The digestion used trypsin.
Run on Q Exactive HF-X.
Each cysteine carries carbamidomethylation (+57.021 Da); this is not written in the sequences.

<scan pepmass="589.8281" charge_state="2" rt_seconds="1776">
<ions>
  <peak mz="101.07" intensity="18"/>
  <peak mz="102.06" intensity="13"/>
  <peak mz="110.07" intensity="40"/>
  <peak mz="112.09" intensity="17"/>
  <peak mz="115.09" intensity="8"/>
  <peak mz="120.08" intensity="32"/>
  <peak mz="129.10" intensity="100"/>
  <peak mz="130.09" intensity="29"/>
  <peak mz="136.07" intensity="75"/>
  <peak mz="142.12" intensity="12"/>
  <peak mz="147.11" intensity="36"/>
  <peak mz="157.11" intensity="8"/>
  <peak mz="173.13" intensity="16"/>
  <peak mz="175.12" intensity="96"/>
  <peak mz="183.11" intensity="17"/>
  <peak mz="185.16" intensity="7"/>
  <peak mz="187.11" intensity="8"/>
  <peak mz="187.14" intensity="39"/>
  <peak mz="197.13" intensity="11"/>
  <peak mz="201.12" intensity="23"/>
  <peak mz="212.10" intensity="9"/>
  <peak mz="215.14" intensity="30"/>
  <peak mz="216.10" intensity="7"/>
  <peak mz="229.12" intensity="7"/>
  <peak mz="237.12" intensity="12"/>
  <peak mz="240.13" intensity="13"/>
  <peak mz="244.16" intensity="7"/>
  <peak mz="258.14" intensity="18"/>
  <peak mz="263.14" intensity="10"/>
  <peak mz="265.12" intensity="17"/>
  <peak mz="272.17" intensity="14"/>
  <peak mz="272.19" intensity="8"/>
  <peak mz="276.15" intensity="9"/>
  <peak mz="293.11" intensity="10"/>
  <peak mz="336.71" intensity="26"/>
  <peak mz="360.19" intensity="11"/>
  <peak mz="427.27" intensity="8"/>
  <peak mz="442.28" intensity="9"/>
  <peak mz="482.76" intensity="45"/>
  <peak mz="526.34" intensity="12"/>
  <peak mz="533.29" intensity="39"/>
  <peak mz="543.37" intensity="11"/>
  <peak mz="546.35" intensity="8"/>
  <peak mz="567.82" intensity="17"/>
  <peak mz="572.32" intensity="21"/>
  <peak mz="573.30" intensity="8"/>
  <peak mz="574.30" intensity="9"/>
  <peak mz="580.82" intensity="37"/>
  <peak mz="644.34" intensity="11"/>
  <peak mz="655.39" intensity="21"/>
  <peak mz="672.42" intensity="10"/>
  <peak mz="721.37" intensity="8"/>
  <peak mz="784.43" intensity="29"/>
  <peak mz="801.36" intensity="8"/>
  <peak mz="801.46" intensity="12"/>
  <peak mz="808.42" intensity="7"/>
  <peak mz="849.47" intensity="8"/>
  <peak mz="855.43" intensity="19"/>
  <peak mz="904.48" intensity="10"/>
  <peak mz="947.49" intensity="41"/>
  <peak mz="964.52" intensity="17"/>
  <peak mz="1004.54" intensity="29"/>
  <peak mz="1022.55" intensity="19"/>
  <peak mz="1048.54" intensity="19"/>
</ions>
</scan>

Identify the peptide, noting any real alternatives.
#1 LTYEEVLRR | confident, 99%

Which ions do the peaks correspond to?
102.06,imm. E
112.09,imm. R-NH3
136.07,imm. Y
157.11,y1-H2O
175.12,y1
187.14,a2
197.13,b2-H2O
201.12,int(EV-CO)
215.14,b2
229.12,int(EV)
237.12,int(TY-CO)
265.12,int(TY)
272.19,y4^2
293.11,int(YE)
336.71,y5^2
360.19,b3-H2O
427.27,y3-NH3
482.76,y7^2
526.34,y4-NH3
533.29,y8^2
543.37,y4
580.82,parent-H2O^2
655.39,y5-NH3
672.42,y5
784.43,y6-NH3
801.46,y6
947.49,y7-NH3
964.52,y7
1004.54,b8
1048.54,y8-NH3

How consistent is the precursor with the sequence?
m/z (calc) = 589.8300; error = -3.3 ppm.

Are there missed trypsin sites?
It contains 1, located after R8.